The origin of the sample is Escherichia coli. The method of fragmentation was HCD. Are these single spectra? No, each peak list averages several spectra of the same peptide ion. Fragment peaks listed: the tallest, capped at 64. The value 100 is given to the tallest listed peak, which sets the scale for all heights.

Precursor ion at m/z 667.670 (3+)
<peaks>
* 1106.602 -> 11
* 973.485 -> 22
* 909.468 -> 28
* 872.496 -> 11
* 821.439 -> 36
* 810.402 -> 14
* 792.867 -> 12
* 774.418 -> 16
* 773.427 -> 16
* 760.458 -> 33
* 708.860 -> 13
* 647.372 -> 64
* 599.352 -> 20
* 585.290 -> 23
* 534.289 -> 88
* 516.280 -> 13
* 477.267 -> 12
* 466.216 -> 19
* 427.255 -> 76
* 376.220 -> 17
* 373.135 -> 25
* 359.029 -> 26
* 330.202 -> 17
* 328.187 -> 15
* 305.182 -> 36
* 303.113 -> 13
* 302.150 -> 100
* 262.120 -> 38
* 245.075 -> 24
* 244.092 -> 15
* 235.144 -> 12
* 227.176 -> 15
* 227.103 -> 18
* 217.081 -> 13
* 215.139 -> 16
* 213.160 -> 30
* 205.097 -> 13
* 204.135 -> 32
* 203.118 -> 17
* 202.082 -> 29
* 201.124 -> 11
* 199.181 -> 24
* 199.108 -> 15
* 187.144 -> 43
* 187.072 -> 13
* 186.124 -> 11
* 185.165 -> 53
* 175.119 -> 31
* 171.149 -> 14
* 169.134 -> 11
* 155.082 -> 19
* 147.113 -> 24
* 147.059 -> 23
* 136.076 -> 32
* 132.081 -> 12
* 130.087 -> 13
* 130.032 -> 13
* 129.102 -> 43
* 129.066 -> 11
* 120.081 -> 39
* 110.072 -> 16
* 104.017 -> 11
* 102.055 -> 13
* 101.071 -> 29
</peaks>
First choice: IVDEQPGAEC[+71.0371]QLIGTATGK 0.99
Modifications: propionamide on C10; Formula: C84H141N23O31S; Monoisotopic mass: 1999.9885 Da; Matched intensity: 38%; Bond coverage: 12 of 18; Protein: Uncharacterized protein YjeI (yjeI, P0AF70); Organism: Escherichia coli; Order taken from the database: I1-V2, E4-Q5, P6-A8, E9-Q11
Peaks accounted for:
101.071  imm(Q)
102.055  imm(E)
129.102  y1-H2O+
130.087  y1-NH3+
147.113  y1+
185.165  a2+
186.124  y2-H2O+
204.135  y2+
213.160  b2+
305.182  y3+
328.187  b3+
373.135  internal DEQ
376.220  y4+
477.267  y5+
516.280  y6-H2O+
534.289  y6+
585.290  b5+
647.372  y7+
708.860  y14++
760.458  y8+
810.402  b8+